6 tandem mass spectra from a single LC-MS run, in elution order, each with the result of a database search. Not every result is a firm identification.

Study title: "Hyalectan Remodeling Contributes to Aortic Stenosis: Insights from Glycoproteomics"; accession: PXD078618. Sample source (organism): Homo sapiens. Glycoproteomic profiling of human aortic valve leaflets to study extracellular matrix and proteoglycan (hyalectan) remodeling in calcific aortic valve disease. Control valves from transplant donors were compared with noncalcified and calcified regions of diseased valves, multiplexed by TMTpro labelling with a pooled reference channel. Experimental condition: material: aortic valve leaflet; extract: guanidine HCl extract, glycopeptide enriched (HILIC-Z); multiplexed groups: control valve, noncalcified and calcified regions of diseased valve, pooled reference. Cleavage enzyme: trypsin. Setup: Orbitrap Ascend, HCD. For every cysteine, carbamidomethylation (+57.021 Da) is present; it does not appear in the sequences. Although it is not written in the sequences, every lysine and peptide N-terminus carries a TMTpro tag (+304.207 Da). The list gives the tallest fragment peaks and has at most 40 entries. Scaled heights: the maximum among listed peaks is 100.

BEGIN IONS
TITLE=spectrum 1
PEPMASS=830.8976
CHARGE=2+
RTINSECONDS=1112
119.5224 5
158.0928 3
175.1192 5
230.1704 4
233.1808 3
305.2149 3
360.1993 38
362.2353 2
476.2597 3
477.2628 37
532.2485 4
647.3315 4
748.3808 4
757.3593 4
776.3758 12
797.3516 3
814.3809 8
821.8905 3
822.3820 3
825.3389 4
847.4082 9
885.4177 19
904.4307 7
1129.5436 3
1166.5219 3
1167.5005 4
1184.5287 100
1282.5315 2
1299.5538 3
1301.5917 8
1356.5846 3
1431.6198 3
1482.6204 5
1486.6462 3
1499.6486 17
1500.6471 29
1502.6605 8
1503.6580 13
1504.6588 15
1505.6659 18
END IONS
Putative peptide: GDPGNPGQDSQER - 55%; alternatively another sequence or form - 45%
Peak identities:
y(1)	175.1192
y(11)	1184.5287
y(12)	1299.5538
b(1)	362.2353
b(2)	477.2628
y(1)-NH3	158.0928
y(11)-H2O	1166.5219
y(11)-NH3	1167.5005
y(12)-NH3	1282.5315
parent-H2O++	821.8905
parent-NH3++	822.3820
cleaved tag	305.2149

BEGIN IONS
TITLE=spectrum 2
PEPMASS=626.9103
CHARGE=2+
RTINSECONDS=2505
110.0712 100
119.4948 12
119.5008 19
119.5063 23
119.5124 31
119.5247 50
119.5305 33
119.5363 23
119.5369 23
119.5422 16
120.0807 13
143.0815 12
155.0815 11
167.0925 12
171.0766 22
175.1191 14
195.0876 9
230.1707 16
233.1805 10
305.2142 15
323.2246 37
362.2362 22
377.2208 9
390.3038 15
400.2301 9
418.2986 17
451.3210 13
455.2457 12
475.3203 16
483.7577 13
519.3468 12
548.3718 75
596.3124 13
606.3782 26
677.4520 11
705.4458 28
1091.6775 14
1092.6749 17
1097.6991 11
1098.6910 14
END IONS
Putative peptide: unidentified

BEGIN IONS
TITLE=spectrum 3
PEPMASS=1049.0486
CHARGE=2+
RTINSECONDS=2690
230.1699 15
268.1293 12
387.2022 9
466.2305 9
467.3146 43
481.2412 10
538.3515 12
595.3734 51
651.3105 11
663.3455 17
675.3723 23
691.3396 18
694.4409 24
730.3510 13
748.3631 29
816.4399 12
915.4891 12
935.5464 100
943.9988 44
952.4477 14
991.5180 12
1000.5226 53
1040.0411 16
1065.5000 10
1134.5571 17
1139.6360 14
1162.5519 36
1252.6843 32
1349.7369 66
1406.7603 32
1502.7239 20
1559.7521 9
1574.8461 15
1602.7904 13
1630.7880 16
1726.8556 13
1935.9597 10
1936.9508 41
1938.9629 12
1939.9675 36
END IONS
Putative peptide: unknown

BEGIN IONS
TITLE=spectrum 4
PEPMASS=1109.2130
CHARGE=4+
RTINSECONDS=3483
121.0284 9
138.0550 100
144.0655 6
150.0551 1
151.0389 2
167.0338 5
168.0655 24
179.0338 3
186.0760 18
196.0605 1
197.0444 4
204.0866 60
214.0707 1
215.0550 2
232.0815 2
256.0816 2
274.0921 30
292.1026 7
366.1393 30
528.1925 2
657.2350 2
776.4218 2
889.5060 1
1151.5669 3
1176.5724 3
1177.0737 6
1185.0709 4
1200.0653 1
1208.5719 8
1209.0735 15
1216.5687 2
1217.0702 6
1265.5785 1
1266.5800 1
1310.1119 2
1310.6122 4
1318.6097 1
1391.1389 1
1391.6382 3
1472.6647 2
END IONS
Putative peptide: no reliable match

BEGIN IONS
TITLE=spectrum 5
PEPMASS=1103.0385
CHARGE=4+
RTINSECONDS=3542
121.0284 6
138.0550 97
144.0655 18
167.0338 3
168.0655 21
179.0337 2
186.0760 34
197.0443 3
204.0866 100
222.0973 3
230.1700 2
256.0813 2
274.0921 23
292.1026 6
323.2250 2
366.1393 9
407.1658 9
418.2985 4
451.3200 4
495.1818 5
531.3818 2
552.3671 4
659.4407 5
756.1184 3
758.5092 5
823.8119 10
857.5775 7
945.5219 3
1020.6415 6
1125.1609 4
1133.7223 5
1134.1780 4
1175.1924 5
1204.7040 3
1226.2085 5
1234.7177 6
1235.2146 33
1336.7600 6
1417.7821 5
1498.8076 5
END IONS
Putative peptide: unknown

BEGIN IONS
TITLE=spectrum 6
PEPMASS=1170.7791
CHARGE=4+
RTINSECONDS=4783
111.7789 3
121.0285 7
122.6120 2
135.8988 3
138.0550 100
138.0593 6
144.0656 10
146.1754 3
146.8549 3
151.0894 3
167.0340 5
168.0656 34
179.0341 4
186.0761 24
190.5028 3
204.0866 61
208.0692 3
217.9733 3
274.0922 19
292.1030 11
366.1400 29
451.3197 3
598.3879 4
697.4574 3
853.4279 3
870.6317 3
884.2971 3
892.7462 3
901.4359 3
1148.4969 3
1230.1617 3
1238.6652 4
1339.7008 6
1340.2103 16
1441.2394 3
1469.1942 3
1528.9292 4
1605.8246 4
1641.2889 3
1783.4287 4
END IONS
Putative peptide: unassigned